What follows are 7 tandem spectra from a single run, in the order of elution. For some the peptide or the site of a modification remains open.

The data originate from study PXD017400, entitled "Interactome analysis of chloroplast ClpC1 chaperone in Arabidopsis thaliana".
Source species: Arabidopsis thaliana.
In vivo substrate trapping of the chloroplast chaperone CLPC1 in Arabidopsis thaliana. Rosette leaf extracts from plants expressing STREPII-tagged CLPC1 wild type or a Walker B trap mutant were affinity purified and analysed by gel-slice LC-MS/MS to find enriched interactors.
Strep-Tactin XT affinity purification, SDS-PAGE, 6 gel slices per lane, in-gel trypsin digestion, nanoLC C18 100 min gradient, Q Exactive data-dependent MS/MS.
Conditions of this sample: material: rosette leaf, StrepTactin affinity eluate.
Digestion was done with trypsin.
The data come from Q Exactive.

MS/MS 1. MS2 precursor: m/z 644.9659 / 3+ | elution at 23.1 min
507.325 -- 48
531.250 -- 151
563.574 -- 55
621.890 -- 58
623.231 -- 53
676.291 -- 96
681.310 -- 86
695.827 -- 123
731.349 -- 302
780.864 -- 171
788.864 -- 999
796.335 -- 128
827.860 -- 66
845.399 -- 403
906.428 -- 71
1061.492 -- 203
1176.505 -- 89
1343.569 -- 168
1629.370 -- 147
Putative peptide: DGAIDATIDHKN[Deamidated]GC[Carbamidomethyl]MVSK (prob. 90%)
PTMs: deamidation on N12 and carbamidomethylation on C14 | Theoretical neutral mass: 1931.8717 Da | Mass error: +2.1 ppm | Share of listed intensity explained: 75% | Neutral mass: 1931.876 Da
Peak assignments: {"y9^2": 531.25, "y6": 681.31, "y12^2": 695.83, "y13^2": 731.35, "y14^2": 788.86, "y7": 796.34, "y15^2": 845.40, "y8-18": 906.43, "y9": 1061.49, "y10": 1176.51}

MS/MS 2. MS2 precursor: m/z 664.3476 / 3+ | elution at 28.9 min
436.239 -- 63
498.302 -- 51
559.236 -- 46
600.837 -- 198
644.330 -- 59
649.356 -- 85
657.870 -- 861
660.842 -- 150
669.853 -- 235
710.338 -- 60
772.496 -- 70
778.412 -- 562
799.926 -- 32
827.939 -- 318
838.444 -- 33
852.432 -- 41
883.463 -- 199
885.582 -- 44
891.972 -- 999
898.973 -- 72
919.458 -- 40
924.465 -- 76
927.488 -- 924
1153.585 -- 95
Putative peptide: HAQVPEEARELEK[Carbamidomethyl]ELR (prob. 20%); HAQVPEEARE[Carbamidomethyl]LEKELR (prob. 5%); HAQVPEEARELE[Carbamidomethyl]KELR (prob. 5%); HAQVPEEARELEKE[Carbamidomethyl]LR (prob. 5%)
The site of the modification is ambiguous.
Neutral mass: 1990.021 Da
Peak assignments, taking the likeliest candidate: {"b4": 436.24, "y9^2": 600.84, "y12^2": 778.41, "y13^2": 827.94, "b14^2": 852.43, "y14-17^2": 883.46, "y14^2": 891.97, "y15^2": 927.49}

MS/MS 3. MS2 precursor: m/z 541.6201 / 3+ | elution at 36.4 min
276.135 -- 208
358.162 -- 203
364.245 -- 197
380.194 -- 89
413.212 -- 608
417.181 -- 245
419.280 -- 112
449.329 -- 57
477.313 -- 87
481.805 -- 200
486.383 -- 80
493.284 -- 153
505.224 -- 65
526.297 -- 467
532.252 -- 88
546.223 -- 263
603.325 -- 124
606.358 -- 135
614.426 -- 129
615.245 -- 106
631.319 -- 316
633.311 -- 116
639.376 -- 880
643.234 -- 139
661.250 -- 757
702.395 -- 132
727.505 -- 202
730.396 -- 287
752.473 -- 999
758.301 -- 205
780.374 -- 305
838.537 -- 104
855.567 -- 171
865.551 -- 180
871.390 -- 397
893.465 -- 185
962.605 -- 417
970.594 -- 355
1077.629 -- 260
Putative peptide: C[Carbamidomethyl]E[Methyl]LEDPLILIHEK (prob. 80%); C[Carbamidomethyl]ELE[Methyl]DPLILIHEK (prob. 5%)
The site of the modification is ambiguous.
Neutral mass: 1621.838 Da
Peak assignments, taking the likeliest candidate: {"internal LED": 358.16, "internal IHE": 380.19, "y3": 413.21, "b3": 417.18, "y8^2": 481.81, "y4": 526.30, "b4": 546.22, "y5": 639.38, "b5-18": 643.23, "b5": 661.25, "y6": 752.47, "b6": 758.30, "y7": 865.55, "b7": 871.39, "y8": 962.61, "y9": 1077.63}

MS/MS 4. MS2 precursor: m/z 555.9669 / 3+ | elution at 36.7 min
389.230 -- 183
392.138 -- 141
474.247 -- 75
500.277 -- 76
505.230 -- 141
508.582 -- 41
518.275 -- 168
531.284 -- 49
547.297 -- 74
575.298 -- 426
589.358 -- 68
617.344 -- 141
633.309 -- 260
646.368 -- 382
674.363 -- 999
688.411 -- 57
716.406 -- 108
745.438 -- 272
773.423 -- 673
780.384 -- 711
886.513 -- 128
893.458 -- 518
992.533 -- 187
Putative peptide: [Carbamidomethyl]-RPYTVVLFDEIEK (prob. 70%)
Neutral mass: 1664.879 Da
Peak assignments: {"b3": 474.25, "y4-18": 500.28, "internal LFDE": 505.23, "y4": 518.28, "a4": 547.30, "b4": 575.30, "y5": 633.31, "a5": 646.37, "b5": 674.36, "a6": 745.44, "b6": 773.42, "y6": 780.38, "b7": 886.51, "y7": 893.46, "y8": 992.53}

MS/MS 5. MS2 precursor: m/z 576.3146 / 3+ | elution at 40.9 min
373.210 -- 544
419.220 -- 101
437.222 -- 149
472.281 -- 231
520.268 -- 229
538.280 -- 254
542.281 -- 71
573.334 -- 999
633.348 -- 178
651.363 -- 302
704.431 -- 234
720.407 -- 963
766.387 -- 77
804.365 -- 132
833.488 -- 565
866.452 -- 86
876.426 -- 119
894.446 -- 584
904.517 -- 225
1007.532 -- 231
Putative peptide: HWITIN[Deamidated]QLFTVPTR (prob. 98%)
PTMs: deamidation on N6 | Theoretical neutral mass: 1725.9202 Da | Mass error: +1.0 ppm | Share of listed intensity explained: 81% | Neutral mass: 1725.922 Da
Peak assignments: {"b3-18": 419.22, "b3": 437.22, "y4": 472.28, "b4-18": 520.27, "b4": 538.28, "y5": 573.33, "b5-18": 633.35, "b5": 651.36, "y6": 720.41, "b6": 766.39, "y7": 833.49, "a7": 866.45, "b7-18": 876.43, "b7": 894.45, "b8": 1007.53}

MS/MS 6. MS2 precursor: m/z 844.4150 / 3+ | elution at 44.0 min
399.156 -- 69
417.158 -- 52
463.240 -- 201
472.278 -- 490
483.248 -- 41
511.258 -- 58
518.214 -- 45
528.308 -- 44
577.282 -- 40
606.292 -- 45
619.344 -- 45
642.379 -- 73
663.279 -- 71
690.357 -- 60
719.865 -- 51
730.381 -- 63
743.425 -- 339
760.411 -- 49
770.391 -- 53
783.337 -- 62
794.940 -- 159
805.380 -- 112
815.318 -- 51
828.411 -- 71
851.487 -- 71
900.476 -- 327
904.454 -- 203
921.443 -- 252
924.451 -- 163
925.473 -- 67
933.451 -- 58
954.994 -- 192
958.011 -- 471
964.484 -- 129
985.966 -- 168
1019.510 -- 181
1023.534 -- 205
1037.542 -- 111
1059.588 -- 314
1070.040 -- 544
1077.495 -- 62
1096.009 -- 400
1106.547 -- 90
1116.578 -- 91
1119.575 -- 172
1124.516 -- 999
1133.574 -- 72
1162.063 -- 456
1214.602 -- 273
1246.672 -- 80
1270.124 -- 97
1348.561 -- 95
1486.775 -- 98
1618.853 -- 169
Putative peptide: LGIGGYEWW[Dioxidation]SEALHGISDVGPGAK (prob. 30%); LGIGGYEW[Dioxidation]WSEALHGISDVGPGAK (prob. 5%)
The site of the modification is ambiguous.
Neutral mass: 2530.223 Da
Peak assignments, taking the likeliest candidate: {"y6": 528.31, "b7": 690.36, "y8": 730.38, "y16^2": 828.41, "y10": 900.48, "y17^2": 921.44, "y18^2": 985.97, "y11-18": 1019.51, "y11": 1037.54, "y20^2": 1096.01, "y21^2": 1124.52, "y12-17": 1133.57}

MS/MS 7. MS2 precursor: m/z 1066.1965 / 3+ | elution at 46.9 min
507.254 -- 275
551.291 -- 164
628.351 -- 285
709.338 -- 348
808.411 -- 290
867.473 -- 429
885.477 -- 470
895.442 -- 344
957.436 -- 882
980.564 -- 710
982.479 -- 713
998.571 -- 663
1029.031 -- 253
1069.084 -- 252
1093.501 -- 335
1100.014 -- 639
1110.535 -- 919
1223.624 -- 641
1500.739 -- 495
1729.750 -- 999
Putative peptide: IPGVFNLGSIPTSPSGGN[Deamidated]GGYLQSSVMAANFR (prob. 90%)
PTMs: deamidation on N18 | Theoretical neutral mass: 3195.5659 Da | Mass error: +0.6 ppm | Share of listed intensity explained: 81% | Neutral mass: 3195.568 Da
Peak assignments: {"b6": 628.35, "y6": 709.34, "y7": 808.41, "b9-18": 867.47, "b9": 885.48, "y8": 895.44, "y19^2": 957.44, "b10-18": 980.56, "y9": 982.48, "b10": 998.57, "y10-17": 1093.50, "y22^2": 1100.01, "y10": 1110.54, "y11": 1223.62, "y14": 1500.74}